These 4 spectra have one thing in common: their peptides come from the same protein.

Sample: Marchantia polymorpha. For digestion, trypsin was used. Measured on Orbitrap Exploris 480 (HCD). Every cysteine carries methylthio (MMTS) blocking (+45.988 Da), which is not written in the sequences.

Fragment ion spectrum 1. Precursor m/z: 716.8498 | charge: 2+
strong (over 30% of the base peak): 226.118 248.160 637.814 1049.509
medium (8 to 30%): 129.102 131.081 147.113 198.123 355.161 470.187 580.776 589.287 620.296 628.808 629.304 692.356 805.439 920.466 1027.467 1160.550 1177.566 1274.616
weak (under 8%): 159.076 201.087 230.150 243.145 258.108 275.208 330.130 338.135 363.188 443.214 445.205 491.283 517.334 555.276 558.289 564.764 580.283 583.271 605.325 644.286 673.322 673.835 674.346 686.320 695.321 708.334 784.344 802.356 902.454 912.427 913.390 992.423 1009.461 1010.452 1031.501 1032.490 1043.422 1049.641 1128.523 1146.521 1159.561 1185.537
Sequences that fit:
- SAPQEDISNKDTK: very high
Annotation: y1-H2O 129.10 | a2 131.08 | y1 147.11 | b2 159.08 | PQ-CO internal 198.12 | PQ internal 226.12 | y2-H2O 230.15 | NK internal 243.15 | y2 248.16 | QE internal 258.11 | PQE internal 355.16 | y3 363.19 | SNKD internal 445.21 | PQED internal 470.19 | y4 491.28 | y10-H2O(2+) 580.28 | y10-NH3(2+) 580.78 | PQEDI internal 583.27 | y10(2+) 589.29 | y5 605.33 | y11-H2O(2+) 628.81 | y11-NH3(2+) 629.30 | y11(2+) 637.81 | y6-H2O 674.35 | y6 692.36 | precursor-NH3(2+) 708.33 | y7 805.44 | y8-H2O 902.45 | y8 920.47 | y9-H2O 1031.50 | y9-NH3 1032.49 | y9 1049.51 | y10-H2O 1159.56 | y10-NH3 1160.55 | y10 1177.57 | b11 1185.54 | y11 1274.62

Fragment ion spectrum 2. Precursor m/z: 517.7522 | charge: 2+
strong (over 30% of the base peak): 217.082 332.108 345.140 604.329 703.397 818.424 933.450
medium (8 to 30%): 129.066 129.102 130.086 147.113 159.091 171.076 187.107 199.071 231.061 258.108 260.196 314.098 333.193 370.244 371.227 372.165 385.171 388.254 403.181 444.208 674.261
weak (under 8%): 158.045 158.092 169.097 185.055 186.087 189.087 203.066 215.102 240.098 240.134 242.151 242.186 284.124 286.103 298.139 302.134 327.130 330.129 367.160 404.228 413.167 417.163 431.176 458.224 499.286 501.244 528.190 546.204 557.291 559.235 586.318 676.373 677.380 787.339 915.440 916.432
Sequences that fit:
- TN(+0.98)DVSEQIK: very high
Annotation: y1-H2O 129.10 | y1-NH3 130.09 | y1 147.11 | VS-H2O internal 169.10 | VS internal 187.11 | a2 189.09 | b2-H2O 199.07 | N(+0.98)D-CO internal 203.07 | DV internal 215.10 | b2 217.08 | N(+0.98)D internal 231.06 | EQ-H2O internal 240.10 | QI internal 242.15 | y2-H2O 242.19 | EQ internal 258.11 | y2 260.20 | DVS-H2O internal 284.12 | DVS internal 302.13 | b3-H2O 314.10 | SEQ-H2O internal 327.13 | N(+0.98)DV internal 330.13 | b3 332.11 | SEQ internal 345.14 | y3-H2O 370.24 | y3-NH3 371.23 | y3 388.25 | a4 403.18 | b4-H2O 413.17 | N(+0.98)DVS internal 417.16 | b4 431.18 | VSEQ internal 444.21 | y8-H2O(2+) 458.22 | y4-H2O 499.29 | y5-H2O 586.32 | y5 604.33 | y6 703.40 | y7 818.42 | y8-H2O 915.44 | y8-NH3 916.43 | y8 933.45

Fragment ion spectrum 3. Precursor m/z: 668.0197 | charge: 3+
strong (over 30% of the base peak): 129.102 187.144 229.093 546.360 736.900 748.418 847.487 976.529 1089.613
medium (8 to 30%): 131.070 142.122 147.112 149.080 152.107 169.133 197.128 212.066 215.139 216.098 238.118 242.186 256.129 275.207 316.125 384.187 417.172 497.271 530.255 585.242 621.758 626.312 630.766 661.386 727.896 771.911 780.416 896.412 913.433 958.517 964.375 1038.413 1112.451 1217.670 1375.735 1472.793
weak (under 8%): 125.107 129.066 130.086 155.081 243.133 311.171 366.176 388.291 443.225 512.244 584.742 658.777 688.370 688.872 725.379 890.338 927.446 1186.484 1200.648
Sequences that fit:
- LTNNSPGTQLEVSDGTLKK: very high
Annotation: y1-H2O 129.10 | y1-NH3 130.09 | y1 147.11 | PG internal 155.08 | a2 187.14 | b2-H2O 197.13 | b2 215.14 | TN internal 216.10 | NN internal 229.09 | PGT-H2O internal 238.12 | LK internal 242.19 | LE internal 243.13 | PGT internal 256.13 | y2 275.21 | b3-H2O 311.17 | NNS internal 316.13 | PGTQ internal 384.19 | y3 388.29 | TNNS internal 417.17 | b4 443.23 | PGTQL internal 497.27 | b5-H2O 512.24 | b5 530.26 | y5 546.36 | PGTQLE internal 626.31 | y6 661.39 | y13(2+) 688.37 | y13(2+) iso1 688.87 | y14-H2O(2+) 727.90 | y14(2+) 736.90 | y7 748.42 | y15(2+) 780.42 | y8 847.49 | b9-NH3 896.41 | b9 913.43 | y9-H2O 958.52 | y9 976.53 | y10 1089.61 | y11-NH3 1200.65 | y11 1217.67 | y13 1375.74 | y14 1472.79

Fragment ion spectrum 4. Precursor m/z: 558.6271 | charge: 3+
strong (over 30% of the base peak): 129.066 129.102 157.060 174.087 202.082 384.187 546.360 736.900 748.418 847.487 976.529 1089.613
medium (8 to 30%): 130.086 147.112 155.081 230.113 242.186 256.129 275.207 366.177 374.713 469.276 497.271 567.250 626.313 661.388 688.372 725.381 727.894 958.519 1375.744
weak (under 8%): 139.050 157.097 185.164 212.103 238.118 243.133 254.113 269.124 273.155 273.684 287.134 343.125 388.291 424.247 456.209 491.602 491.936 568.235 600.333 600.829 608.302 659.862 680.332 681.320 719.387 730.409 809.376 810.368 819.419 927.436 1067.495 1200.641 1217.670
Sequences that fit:
- NSPGTQLEVSDGTLKK: very high
Annotation: y1-H2O 129.10 | y1-NH3 130.09 | y1 147.11 | PG internal 155.08 | a2 174.09 | b2 202.08 | TQ-H2O internal 212.10 | TQ internal 230.11 | PGT-H2O internal 238.12 | LK internal 242.19 | LE internal 243.13 | PGT internal 256.13 | GTQ-H2O internal 269.12 | y5(2+) 273.68 | y2 275.21 | GTQ internal 287.13 | y7(2+) 374.71 | PGTQ internal 384.19 | y3 388.29 | y8(2+) 424.25 | y14(3+) 491.60 | y14(3+) iso1 491.94 | PGTQL internal 497.27 | y5 546.36 | b6-H2O 567.25 | b6-NH3 568.24 | y11-H2O(2+) 600.33 | y11-NH3(2+) 600.83 | PGTQLE internal 626.31 | y12(2+) 659.86 | y6 661.39 | b7-H2O 680.33 | b7-NH3 681.32 | y13(2+) 688.37 | y14-H2O(2+) 727.89 | y7-H2O 730.41 | y14(2+) 736.90 | y7 748.42 | b8-H2O 809.38 | b8-NH3 810.37 | y8 847.49 | y9-H2O 958.52 | y9 976.53 | y10 1089.61 | y11-NH3 1200.64 | y11 1217.67 | y13 1375.74

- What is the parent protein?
  Uncharacterized protein (AXG93_773s1860, A0A176WCI0).

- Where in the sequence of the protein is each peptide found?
  TNDVSEQIK (4-12), LTNNSPGTQLEVSDGTLKK (85-103), NSPGTQLEVSDGTLKK (88-103), SAPQEDISNKDTK (342-354).

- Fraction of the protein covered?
  That is 41 of 400 residues, so 10%.